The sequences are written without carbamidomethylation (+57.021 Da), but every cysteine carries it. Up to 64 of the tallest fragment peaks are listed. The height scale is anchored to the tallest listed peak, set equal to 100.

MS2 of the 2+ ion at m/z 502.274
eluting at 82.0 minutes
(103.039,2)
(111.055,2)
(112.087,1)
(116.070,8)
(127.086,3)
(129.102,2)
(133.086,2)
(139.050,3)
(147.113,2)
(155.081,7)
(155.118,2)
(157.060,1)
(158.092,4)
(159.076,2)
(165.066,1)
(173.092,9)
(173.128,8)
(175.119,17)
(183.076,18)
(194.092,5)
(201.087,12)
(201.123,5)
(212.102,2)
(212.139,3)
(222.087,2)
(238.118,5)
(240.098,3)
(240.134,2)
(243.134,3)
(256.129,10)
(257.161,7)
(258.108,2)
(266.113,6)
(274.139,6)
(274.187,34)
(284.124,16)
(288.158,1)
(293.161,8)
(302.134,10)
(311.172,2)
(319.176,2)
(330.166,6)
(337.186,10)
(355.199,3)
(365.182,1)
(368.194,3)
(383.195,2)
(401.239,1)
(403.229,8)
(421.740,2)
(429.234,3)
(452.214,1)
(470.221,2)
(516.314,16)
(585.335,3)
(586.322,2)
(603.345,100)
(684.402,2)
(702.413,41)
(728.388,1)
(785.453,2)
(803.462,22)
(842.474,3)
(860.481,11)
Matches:
1) [Acetyl]-TGTVSLEVR, probability 0.99
Mods: acetylation on the N-terminus | Molecular formula: C42H74N12O16 | Monoisotopic mass: 1002.5346 Da | Species: Homo sapiens | Order not fixed by the main ion series: none
Peaks accounted for:
(103.039,2) <n/a>
(111.055,2) <n/a>
(112.087,1) <immonium R-NH3>
(116.070,8) <a1>
(127.086,3) <n/a>
(129.102,2) <n/a>
(133.086,2) <n/a>
(139.050,3) <n/a>
(147.113,2) <n/a>
(155.081,7) <n/a>
(155.118,2) <n/a>
(157.060,1) <n/a>
(158.092,4) <y1-NH3>
(159.076,2) <internal GT>
(165.066,1) <n/a>
(173.092,9) <a2>
(173.128,8) <internal TV-CO>
(175.119,17) <y1>
(183.076,18) <b2-H2O>
(194.092,5) <n/a>
(201.087,12) <b2>
(201.123,5) <internal TV>
(212.102,2) <n/a>
(212.139,3) <n/a>
(222.087,2) <n/a>
(238.118,5) <n/a>
(240.098,3) <n/a>
(240.134,2) <n/a>
(243.134,3) <internal LE>
(256.129,10) <n/a>
(257.161,7) <y2-NH3>
(258.108,2) <n/a>
(266.113,6) <n/a>
(274.139,6) <a3>
(274.187,34) <y2>
(284.124,16) <b3-H2O>
(288.158,1) <internal TVS>
(293.161,8) <n/a>
(302.134,10) <b3>
(311.172,2) <n/a>
(319.176,2) <n/a>
(330.166,6) <internal SLE>
(337.186,10) <n/a>
(355.199,3) <n/a>
(365.182,1) <n/a>
(368.194,3) <n/a>
(383.195,2) <b4-H2O>
(401.239,1) <internal TVSL>
(403.229,8) <y3>
(421.740,2) <y8-H2O²⁺>
(429.234,3) <internal VSLE>
(452.214,1) <n/a>
(470.221,2) <b5-H2O>
(516.314,16) <y4>
(585.335,3) <y5-H2O>
(586.322,2) <y5-NH3>
(603.345,100) <y5>
(684.402,2) <y6-H2O>
(702.413,41) <y6>
(728.388,1) <n/a>
(785.453,2) <y7-H2O>
(803.462,22) <y7>
(842.474,3) <y8-H2O>
(860.481,11) <y8>

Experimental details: The biological source of the sample is Homo sapiens. Protease used: trypsin. Frag. method: HCD.